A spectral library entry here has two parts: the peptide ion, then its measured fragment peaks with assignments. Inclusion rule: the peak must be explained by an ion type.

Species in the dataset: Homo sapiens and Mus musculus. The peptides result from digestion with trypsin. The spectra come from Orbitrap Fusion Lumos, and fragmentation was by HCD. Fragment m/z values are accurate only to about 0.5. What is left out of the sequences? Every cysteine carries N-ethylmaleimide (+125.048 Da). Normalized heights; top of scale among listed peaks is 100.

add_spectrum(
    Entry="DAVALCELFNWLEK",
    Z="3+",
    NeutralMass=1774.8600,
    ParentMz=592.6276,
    ions={159.13: (56, "Imm-W"), 187.16: (61, "b2"), 258.12: (25, "a3 or y2-H2O"), 276.18: (30, "y2"), 286.18: (21, "b3"), 357.17: (39, "b4"), 389.37: (36, "y3"), 414.19: (21, "b7(2+)"), 418.85: (26, "y6(2+)"), 470.31: (23, "b5"), 544.24: (20, "b9(2+)"), 689.39: (38, "y5"), 690.34: (18, "y5 iso1"), 836.42: (100, "y6"), 837.47: (27, "y6 iso1"), 949.52: (30, "y7"), 1078.55: (29, "y8"), 1306.67: (19, "y9")}
)
Probability correct: 99%

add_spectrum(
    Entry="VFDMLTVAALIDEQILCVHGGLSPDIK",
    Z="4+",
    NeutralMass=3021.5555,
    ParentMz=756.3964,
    ions={219.19: (45, "a2"), 247.03: (35, "b2"), 260.15: (79, "y2"), 472.26: (40, "y4"), 542.17: (25, "y5-NH3"), 625.78: (53, "y11(2+)"), 682.47: (51, "y12(2+)"), 739.21: (44, "y13(2+)"), 786.43: (46, "y8"), 923.52: (40, "y9"), 925.38: (100, "y16(2+)"), 930.42: (21, "b9-H2O"), 948.32: (46, "b9"), 981.55: (56, "y17(2+)"), 1250.58: (24, "y11"), 1363.79: (31, "y12")}
)
Probability correct: 99%

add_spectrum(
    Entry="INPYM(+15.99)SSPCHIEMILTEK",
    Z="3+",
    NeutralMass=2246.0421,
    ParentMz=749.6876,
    ions={147.17: (10, "y1"), 200.11: (8, "a2"), 211.14: (12, "b2-NH3"), 228.18: (29, "b2"), 258.16: (6, "y2-H2O"), 276.13: (6, "y2"), 377.22: (20, "y3"), 490.33: (13, "y4"), 557.45: (7, "y9(2+)"), 641.94: (5, "y15(3+)"), 674.41: (100, "y16(3+)"), 711.03: (5, "y11-H2O(2+)"), 720.03: (21, "y11(2+)"), 734.46: (11, "y6"), 735.40: (5, "y6 iso1"), 763.56: (13, "y12(2+)"), 797.94: (6, "y13-H2O(2+)"), 807.24: (26, "y13(2+)"), 863.51: (23, "y7"), 864.52: (10, "y7 iso1"), 871.61: (8, "y14-H2O(2+)"), 880.61: (41, "y14(2+)"), 962.22: (20, "y15(2+)"), 976.53: (16, "y8"), 1010.75: (50, "y16(2+)"), 1067.85: (7, "y17(2+)"), 1438.72: (19, "y11"), 1439.75: (11, "y11 iso1"), 1525.84: (5, "y12")}
)
Probability correct: 99%